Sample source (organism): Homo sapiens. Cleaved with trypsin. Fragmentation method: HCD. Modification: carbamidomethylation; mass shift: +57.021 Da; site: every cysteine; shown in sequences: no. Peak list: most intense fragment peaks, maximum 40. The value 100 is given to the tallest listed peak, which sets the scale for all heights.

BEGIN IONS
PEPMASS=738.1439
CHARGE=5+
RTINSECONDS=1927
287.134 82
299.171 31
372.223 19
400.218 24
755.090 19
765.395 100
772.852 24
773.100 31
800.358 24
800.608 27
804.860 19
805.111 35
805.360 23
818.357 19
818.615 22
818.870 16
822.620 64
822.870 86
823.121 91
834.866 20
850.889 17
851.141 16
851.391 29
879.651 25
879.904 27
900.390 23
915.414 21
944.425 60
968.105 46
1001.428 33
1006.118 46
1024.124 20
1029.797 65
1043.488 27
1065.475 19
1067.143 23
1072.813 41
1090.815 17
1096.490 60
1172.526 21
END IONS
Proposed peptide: TANLAEANASEEDKIKAMMSQSGHEYDPINYMK
How sure: probable, 90%
Chemical formula: C155H244N42O56S3
Error: +3.6 ppm
Backbone bonds with an ion: 15 of 32
Precursor neutral mass: 3685.683 Da
Order taken from the database: T1-N3, E11-I15, A17-M18, S20-H24, Y26-D27, P28-K33
Peaks accounted for:
mz,ion
287.134,b3
299.171,internal-ANL
372.223,a4
400.218,b4
765.395,y6
834.866,y14(2+)
900.390,y15(2+)
915.414,y23(3+)
944.425,y24(3+)
968.105,y25(3+)
1001.428,y17(2+)
1006.118,y26(3+)
1029.797,y27(3+)
1043.488,y8
1065.475,y18(2+)
1072.813,y28(3+)
1096.490,y29(3+)
1172.526,y9